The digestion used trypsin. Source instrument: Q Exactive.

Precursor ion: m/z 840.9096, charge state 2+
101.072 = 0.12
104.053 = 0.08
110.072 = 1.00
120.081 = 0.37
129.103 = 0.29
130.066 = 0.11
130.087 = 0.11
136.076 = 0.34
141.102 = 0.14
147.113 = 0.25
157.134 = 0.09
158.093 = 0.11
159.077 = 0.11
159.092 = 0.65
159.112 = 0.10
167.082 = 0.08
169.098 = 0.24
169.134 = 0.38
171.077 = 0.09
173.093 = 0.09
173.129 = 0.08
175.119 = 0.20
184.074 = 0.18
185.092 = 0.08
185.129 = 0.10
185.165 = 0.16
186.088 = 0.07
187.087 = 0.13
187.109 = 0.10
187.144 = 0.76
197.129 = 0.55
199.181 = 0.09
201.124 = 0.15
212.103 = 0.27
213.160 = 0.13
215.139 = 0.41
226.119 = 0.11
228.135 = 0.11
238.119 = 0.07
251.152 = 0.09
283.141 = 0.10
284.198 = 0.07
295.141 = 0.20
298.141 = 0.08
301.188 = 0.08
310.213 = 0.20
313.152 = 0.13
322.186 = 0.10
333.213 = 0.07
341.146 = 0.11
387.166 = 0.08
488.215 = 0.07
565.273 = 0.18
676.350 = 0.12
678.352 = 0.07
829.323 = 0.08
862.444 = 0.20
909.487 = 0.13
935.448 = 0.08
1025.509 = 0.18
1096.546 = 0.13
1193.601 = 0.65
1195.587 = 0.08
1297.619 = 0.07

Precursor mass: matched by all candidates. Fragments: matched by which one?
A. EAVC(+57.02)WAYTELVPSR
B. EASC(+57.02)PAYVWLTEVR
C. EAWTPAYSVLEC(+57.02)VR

EAWTPAYSVLEC(+57.02)VR, candidate C. Matches among the b and y ions: 1 for A, 1 for B and 8 for C.

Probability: 99%
Peaks accounted for:
| m/z | ion |
|---|---|
| 175.119 | y_1 |
| 676.350 | y_5 |
| 862.444 | y_7 |
| 1025.509 | y_8 |
| 1096.546 | y_9 |
| 1193.601 | y_10 |
| 387.166 | b_3 |
| 488.215 | b_4 |
| 158.093 | y_1-NH3 |
| 173.093 | a_2 |
| 136.076 | imm. Y |
| 159.092 | imm. W |